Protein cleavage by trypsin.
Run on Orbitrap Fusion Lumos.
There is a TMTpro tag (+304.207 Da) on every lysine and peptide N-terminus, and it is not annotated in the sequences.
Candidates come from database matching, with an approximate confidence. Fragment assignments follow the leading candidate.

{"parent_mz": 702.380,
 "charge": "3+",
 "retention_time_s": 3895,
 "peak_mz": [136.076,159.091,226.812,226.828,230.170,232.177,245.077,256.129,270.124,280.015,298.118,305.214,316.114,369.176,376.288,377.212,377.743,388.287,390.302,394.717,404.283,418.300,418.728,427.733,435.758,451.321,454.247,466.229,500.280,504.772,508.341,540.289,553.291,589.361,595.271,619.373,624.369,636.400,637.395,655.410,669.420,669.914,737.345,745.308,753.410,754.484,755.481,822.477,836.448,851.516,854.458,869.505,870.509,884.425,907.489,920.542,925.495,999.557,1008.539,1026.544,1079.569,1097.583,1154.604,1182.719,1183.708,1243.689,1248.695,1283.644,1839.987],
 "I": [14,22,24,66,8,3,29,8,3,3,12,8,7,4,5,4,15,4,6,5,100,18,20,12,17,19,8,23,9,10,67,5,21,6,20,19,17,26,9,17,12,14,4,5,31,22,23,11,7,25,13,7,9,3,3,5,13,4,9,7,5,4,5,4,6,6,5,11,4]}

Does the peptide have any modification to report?
No, none.

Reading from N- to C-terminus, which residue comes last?
Lysine (K).

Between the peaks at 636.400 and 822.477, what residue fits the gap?
The spacing comes out at 186.077. That corresponds to tryptophan (W), residue mass 186.079.

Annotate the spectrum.
451.321 y(1) | 508.341 y(2) | 636.400 y(3) | 822.477 y(4) | 1008.539 y(6) | 504.772 y(6)^2+ | 1079.569 y(7) | 540.289 y(7)^2+ | 624.369 b(3) | 753.410 b(4) | 854.458 b(5) | 925.495 b(6) | 1026.544 b(7) | 1097.583 b(8) | 1154.604 b(9) | 1283.644 b(10) | 619.373 y(3)-NH3 | 836.448 b(5)-H2O | 907.489 b(6)-H2O | 159.091 imm W | 305.214 whole tag

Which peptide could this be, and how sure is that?
TFAETATAGEWQGK (99%)

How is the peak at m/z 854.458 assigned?
m/z 854.458 corresponds to b(5), i.e. the first 5 residues (TFAET), charge 1+.